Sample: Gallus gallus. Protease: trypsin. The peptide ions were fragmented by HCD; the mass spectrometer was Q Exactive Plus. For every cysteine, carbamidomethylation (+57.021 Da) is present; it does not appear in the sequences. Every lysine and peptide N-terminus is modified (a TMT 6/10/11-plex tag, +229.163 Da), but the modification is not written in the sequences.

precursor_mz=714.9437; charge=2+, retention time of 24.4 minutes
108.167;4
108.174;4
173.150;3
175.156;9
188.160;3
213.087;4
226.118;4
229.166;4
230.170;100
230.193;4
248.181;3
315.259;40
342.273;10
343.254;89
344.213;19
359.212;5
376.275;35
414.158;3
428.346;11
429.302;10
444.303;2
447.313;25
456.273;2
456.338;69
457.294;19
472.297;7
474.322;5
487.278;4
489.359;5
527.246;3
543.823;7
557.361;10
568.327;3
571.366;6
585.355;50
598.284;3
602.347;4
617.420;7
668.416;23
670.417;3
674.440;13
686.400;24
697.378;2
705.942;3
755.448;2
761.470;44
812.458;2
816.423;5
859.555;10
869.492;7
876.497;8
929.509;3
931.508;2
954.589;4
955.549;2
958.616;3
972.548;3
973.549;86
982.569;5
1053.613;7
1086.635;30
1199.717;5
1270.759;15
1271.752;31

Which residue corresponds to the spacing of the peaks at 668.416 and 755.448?
With a residue mass of 87.032, serine (S) matches the gap of 87.032.

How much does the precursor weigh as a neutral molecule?
1427.873 Da, i.e. (m/z − 1.00728) × 2.

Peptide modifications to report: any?
No, there is none to report.

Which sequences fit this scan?
#1 ILPDSGGIAK - 99%

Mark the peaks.
internal PD (213.087), tag ion (230.170), a1 (315.259), b1 (343.254), y1 (376.275), internal PDSGG (414.158), a2 (428.346), y2-H2O (429.302), y2 (447.313), b2 (456.338), y8(2+) (487.278), internal PDSGGI (527.246), y9(2+) (543.823), y4 (617.420), b4 (668.416), y5 (674.440), p-H2O(2+) (705.942), b5 (755.448), y6 (761.470), b7 (869.492), y7 (876.497), y8 (973.549), b8 (982.569), b9 (1053.613), y9 (1086.635)

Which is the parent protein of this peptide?
CCR4-NOT transcription complex subunit 1 (CNOT1, A0A8V0ZE30), residues 239 to 248.